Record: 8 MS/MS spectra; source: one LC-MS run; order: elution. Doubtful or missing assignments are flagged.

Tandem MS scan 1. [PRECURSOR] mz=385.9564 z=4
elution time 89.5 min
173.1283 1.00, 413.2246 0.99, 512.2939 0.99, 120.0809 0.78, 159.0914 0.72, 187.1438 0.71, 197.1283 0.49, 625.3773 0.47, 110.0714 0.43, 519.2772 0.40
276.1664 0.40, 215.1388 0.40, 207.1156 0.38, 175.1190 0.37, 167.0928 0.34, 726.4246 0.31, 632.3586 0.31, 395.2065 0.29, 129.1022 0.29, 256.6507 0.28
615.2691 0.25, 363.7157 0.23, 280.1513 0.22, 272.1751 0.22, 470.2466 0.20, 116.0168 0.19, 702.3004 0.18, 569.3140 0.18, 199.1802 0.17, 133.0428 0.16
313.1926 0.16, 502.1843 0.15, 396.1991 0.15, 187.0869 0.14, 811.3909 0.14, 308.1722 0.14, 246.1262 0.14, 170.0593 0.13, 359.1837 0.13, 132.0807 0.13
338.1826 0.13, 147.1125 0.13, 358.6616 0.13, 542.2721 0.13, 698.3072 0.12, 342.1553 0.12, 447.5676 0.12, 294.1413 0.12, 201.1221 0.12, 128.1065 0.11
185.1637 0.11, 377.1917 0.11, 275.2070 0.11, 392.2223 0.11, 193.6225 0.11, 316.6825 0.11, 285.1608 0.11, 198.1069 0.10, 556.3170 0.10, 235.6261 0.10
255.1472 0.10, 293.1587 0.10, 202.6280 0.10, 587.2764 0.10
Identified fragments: nothing assigned
Hits: no peptide assigned

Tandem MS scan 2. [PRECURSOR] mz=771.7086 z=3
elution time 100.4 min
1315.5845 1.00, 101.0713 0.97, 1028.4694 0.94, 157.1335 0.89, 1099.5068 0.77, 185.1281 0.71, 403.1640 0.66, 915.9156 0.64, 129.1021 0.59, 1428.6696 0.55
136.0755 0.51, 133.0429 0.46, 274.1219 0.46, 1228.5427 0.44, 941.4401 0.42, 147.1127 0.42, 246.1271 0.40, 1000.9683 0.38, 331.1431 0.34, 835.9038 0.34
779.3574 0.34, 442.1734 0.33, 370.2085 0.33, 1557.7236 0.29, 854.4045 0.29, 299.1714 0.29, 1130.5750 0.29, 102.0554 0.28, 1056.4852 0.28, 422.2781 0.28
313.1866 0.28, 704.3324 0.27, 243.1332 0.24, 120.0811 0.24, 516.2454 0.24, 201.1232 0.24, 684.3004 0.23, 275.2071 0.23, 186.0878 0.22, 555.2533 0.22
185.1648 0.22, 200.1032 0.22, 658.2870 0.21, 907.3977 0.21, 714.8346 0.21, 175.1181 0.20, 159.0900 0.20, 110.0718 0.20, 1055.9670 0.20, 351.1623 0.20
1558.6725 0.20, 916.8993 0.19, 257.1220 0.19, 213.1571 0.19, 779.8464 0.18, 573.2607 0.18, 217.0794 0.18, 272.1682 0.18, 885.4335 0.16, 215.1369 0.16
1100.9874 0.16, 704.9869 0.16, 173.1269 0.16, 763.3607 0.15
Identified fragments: 147.1127 y1+ +K | 275.2071 y2+ +K | 422.2781 y3+ +F | 854.4045 y6+ +C(+71.04)EE | 941.4401 y7+ +S | 1028.4694 y8+ +S | 1099.5068 y9+ +A | 1228.5427 y10+ +E | 1315.5845 y11+ +S | 658.2870 y11++ | 1428.6696 y12+ +L | 714.8346 y12++ | 1557.7236 y13+ +E | 779.3574 y13++ | 835.9038 y14++ +L | 915.9156 y15++ +C(+57.02) | 1000.9683 y17++ +GI | 185.1281 b2+ +LA | 313.1866 b3+ +Q | 370.2085 b4+ +G | 129.1021 y1-H2O+ | 907.3977 y15-NH3++ | 1056.4852 y18-NH3++ | 157.1335 a2+ | 173.1269 int. LS-CO | 186.0878 int. QG | 200.1032 int. AQ | 201.1232 int. LS | 215.1369 int. LE-CO | 217.0794 int. SE | 243.1332 int. LE | 246.1271 int. IC(+57.02)-CO | 257.1220 int. AQG | 274.1219 int. IC(+57.02) | 299.1714 int. QGI | 331.1431 int. GIC(+57.02) | 403.1640 int. C(+57.02)LE | 516.2454 int. IC(+57.02)LE | 101.0713 immonium Q | 102.0554 immonium E | 120.0811 immonium F | 133.0429 immonium C(cam)
Hits:
- LAQGIC(+57.02)LELSEASSC(+71.04)EEFKK [fair]

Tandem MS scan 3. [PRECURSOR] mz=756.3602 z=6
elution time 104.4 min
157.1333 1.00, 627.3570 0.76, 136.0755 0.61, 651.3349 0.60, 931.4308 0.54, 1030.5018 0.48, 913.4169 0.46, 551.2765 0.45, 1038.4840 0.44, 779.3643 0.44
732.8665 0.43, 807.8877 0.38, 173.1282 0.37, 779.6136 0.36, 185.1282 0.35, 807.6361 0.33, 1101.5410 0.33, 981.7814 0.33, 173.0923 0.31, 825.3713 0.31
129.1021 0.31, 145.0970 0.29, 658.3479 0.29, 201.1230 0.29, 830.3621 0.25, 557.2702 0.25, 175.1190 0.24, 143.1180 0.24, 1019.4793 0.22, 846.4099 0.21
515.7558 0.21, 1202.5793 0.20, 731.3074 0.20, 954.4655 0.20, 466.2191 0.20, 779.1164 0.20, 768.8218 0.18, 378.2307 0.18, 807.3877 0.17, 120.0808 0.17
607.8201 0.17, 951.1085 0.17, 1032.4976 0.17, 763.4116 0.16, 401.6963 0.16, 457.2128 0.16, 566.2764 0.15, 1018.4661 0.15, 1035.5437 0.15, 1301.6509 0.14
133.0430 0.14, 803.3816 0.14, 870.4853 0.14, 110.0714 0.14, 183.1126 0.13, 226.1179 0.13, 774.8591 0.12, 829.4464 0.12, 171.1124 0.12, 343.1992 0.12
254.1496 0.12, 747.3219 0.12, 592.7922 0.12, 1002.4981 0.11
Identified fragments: nothing assigned
Hits: unassigned

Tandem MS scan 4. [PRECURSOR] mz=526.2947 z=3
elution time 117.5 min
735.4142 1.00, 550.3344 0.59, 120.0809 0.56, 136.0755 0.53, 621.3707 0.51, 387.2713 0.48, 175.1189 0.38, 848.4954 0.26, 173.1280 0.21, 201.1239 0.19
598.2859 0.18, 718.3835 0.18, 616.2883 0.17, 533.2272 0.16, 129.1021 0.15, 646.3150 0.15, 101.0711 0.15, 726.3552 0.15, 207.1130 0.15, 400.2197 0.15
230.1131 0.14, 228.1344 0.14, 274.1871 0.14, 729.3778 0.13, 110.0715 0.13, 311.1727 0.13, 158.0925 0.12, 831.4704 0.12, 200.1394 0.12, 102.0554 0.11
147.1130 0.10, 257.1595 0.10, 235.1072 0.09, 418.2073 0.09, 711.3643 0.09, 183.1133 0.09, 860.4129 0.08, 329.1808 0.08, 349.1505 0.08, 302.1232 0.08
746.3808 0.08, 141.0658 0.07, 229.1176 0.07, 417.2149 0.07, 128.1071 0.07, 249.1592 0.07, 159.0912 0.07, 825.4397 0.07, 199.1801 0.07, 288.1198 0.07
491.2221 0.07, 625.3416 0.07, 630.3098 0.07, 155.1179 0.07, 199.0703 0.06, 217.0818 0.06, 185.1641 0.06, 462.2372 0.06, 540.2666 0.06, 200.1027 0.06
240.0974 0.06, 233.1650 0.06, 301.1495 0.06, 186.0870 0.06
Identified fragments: 175.1189 y1+ +R | 274.1871 y2+ +V | 387.2713 y3+ +L | 550.3344 y4+ +Y | 621.3707 y5+ +A | 735.4142 y6+ +N | 848.4954 y7+ +L | 201.1239 b2+ +VT | 329.1808 b3+ +Q | 400.2197 b4+ +A | 616.2883 b6+ +SE | 729.3778 b7+ +I | 158.0925 y1-NH3+ | 257.1595 y2-NH3+ | 718.3835 y6-NH3+ | 831.4704 y7-NH3+ | 183.1133 b2-H2O+ | 311.1727 b3-H2O+ | 598.2859 b6-H2O+ | 711.3643 b7-H2O+ | 825.4397 b8-NH3+ | 173.1280 a2+ | 186.0870 int. NA | 199.0703 int. SE-H2O | 200.1027 int. QA | 200.1394 int. LN-CO | 207.1130 int. AY-CO | 217.0818 int. SE | 228.1344 int. LN | 230.1131 int. TQ | 235.1072 int. AY | 288.1198 int. ASE | 301.1495 int. TQA | 349.1505 int. NAY | 462.2372 int. LNAY | 101.0711 immonium Q | 102.0554 immonium E | 136.0755 immonium Y
Hits:
- VTQASEILNAYLVR [firm]
Molecular formula: C70H117N19O22
Theoretical neutral mass: 1575.8621 Da
Share of listed intensity explained: 73%
Backbone bonds with an ion: 11 of 13
Organism: Mus musculus

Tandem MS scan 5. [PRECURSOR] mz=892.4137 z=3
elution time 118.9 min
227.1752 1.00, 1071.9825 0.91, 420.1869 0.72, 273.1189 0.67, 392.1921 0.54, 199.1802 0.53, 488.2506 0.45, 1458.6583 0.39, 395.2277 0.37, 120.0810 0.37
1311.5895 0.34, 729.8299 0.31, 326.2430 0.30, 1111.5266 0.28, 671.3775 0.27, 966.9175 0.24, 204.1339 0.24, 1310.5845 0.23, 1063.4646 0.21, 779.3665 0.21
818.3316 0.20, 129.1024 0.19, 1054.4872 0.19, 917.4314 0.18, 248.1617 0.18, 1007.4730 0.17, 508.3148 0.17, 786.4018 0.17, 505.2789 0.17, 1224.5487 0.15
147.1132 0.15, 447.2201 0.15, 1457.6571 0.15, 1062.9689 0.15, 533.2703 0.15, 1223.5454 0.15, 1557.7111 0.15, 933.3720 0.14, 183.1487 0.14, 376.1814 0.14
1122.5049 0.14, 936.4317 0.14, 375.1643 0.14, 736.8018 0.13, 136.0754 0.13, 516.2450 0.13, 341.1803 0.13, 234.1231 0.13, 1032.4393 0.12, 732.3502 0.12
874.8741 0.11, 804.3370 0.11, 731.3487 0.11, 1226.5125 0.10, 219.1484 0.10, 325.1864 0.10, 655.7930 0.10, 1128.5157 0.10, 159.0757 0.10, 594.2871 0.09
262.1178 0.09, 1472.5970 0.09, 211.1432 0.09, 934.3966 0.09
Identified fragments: 147.1132 y1+ +K | 248.1617 y2+ +T | 395.2277 y3+ +F | 508.3148 y4+ +L | 671.3775 y5+ +Y | 786.4018 y6+ +D | 917.4314 y7+ +M | 1054.4872 y8+ +H | 1111.5266 y9+ +G | 966.9175 y16++ | 1071.9825 y18++ +PI | 1128.5157 y19++ +I | 159.0757 b2+ +TG | 273.1189 b3+ +N | 420.1869 b4+ +F | 533.2703 b5+ +I | 129.1024 y1-H2O+ | 1557.7111 y13-NH3+ | 1062.9689 y18-H2O++ | 1063.4646 y18-NH3++ | 516.2450 b5-NH3+ | 392.1921 a4+ | 505.2789 a5+ | 183.1487 int. IP-CO | 211.1432 int. IP | 234.1231 int. NF-CO | 262.1178 int. NF | 325.1864 int. PIN | 120.0810 immonium F | 136.0754 immonium Y
Hits:
- TGNFIPINEDGC(+47.98)RVGHMDYLFTK [fair]

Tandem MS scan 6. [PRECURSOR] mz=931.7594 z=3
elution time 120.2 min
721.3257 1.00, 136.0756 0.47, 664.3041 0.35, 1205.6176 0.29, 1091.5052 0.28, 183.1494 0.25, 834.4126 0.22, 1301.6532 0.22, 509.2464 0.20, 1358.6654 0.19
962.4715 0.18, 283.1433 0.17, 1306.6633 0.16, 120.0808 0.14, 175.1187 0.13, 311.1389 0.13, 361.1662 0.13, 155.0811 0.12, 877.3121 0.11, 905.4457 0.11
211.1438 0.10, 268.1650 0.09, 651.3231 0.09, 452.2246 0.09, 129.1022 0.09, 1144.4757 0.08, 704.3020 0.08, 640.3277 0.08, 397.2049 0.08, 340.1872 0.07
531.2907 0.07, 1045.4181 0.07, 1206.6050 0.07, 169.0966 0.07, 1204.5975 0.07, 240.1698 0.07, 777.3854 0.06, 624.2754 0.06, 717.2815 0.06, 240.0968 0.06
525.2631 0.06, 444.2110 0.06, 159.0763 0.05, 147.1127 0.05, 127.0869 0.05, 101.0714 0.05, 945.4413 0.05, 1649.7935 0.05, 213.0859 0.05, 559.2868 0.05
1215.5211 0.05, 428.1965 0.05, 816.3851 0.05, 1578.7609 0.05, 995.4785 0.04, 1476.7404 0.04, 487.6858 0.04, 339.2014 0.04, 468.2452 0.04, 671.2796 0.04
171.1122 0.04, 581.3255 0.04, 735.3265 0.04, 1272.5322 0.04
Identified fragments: 175.1187 y1+ +R | 452.2246 y3+ +YN | 624.2754 y4+ +D(+57.02) | 721.3257 y5+ +P | 361.1662 y5++ | 834.4126 y6+ +L | 962.4715 y7+ +Q | 1091.5052 y8+ +E | 1204.5975 y9+ +I | 1301.6532 y10+ +P | 651.3231 y10++ | 1358.6654 y11+ +G | 1578.7609 y13+ +GY | 1649.7935 y14+ +A | 311.1389 b2+ +YF | 717.2815 b5+ +YDQ | 877.3121 b6+ +C(+57.02) | 1045.4181 b8+ +PA | 1144.4757 b9+ +V | 1215.5211 b10+ +A | 1272.5322 b11+ +G | 704.3020 y5-NH3+ | 816.3851 y6-H2O+ | 945.4413 y7-NH3+ | 283.1433 a2+ | 127.0869 int. GP-CO | 155.0811 int. GP | 169.0966 int. PA | 171.1122 int. AV | 183.1494 int. PI-CO | 211.1438 int. PI | 268.1650 int. PAV | 339.2014 int. QLP | 340.1872 int. PIE | 397.2049 int. GPIE | 428.1965 int. C(+57.02)PAV | 468.2452 int. PIEQ | 559.2868 int. PAVAGY | 581.3255 int. PIEQL | 101.0714 immonium Q | 120.0808 immonium F | 136.0756 immonium Y
Hits:
- YFYDQC(+57.02)PAVAGYGPIEQLPD(+57.02)YNR [fair]

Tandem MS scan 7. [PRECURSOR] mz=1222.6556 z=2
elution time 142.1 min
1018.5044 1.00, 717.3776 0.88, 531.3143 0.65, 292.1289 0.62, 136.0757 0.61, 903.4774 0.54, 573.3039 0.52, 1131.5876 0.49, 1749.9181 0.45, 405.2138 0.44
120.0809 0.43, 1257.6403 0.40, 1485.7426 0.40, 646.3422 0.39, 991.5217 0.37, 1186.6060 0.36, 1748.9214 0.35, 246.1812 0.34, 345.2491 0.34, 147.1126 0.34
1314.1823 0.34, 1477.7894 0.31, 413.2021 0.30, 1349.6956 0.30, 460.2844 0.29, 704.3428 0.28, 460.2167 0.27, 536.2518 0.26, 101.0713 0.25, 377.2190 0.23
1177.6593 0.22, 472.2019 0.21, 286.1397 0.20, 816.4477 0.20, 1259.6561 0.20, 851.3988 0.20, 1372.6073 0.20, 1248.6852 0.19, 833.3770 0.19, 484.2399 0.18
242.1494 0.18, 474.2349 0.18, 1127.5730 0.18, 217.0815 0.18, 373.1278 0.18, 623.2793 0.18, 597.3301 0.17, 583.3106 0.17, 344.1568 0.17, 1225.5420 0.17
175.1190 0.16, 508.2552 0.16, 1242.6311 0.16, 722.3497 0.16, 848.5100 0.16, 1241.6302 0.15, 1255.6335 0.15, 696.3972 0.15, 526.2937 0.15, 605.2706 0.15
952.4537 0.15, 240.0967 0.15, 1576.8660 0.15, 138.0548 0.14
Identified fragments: 175.1190 y1+ +R | 848.5100 y7+ | 1177.6593 y10+ +SEI | 1248.6852 y11+ +A | 1477.7894 y13+ +TQ | 1576.8660 y14+ +V | 1748.9214 y16+ +GD | 526.2937 b5+ | 597.3301 b6+ +A | 696.3972 b7+ +V | 101.0713 immonium Q | 136.0757 immonium Y | 1749.9181 y16+ isotope
Hits:
- LPSLDAVGDVTQASEILNAYLVR [good]
Molecular formula: C108H178N28O36
Theoretical neutral mass: 2443.2959 Da
Share of listed intensity explained: 18%
Backbone bonds with an ion: 9 of 22
Organism: Mus musculus

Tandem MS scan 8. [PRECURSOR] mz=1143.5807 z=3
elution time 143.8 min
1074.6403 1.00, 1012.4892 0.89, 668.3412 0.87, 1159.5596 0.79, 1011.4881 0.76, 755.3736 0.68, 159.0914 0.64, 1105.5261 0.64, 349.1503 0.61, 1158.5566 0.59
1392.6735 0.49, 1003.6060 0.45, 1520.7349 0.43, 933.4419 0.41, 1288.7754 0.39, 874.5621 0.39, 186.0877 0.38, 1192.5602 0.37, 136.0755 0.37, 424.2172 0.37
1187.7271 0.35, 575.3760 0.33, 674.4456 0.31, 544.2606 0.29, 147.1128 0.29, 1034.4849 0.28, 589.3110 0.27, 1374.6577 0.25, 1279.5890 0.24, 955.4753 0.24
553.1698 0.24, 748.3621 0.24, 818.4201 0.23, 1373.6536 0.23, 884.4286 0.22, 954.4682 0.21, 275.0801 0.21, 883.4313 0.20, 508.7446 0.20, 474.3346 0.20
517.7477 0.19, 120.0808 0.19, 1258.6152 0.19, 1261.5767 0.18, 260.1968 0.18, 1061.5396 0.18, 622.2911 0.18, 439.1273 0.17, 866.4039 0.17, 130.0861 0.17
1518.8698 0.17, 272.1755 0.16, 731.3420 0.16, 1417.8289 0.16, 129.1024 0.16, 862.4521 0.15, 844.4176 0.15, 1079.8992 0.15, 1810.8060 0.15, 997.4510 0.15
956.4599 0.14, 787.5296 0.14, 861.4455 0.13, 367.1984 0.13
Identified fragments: 147.1128 y1+ +K | 260.1968 y2+ +L | 474.3346 y4+ +TI | 575.3760 y5+ +T | 674.4456 y6+ +V | 787.5296 y7+ +I | 874.5621 y8+ +S | 1003.6060 y9+ +E | 1074.6403 y10+ +A | 1187.7271 y11+ +I | 1288.7754 y12+ +T | 1417.8289 y13+ +E | 1518.8698 y14+ +T | 589.3110 b4+ | 818.4201 b6+ +TQ | 933.4419 b7+ +D | 1034.4849 b8+ +T | 517.7477 b8++ | 1105.5261 b9+ +A | 1192.5602 b10+ +S | 1279.5890 b11+ +S | 1392.6735 b12+ +L | 1520.7349 b13+ +Q | 129.1024 y1-H2O+ | 130.0861 y1-NH3+ | 508.7446 b8-H2O++ | 544.2606 b9-H2O++ | 1261.5767 b11-H2O+ | 1374.6577 b12-H2O+ | 997.4510 b18-H2O++ | 120.0808 immonium F
Hits:
- FRLD(+57.02)TQDTASSLQSDSTTETIAESIVTTILK [speculative]
- (+57.02)-FRLDTQDTASSLQSDSTTETIAESIVTTILK [speculative]

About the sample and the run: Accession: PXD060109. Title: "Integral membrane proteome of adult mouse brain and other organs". Taxonomy: Mus musculus. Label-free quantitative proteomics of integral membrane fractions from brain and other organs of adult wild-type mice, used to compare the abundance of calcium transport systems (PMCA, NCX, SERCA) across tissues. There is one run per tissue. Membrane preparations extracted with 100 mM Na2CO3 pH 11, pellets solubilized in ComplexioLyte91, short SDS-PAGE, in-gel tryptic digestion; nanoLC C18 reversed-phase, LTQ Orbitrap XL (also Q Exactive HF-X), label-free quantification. Recorded for this sample: genotype: wild type; material: bladder; extract: integral membrane fraction (carbonate-extracted); time: adult. Enzymatic digestion was performed using trypsin.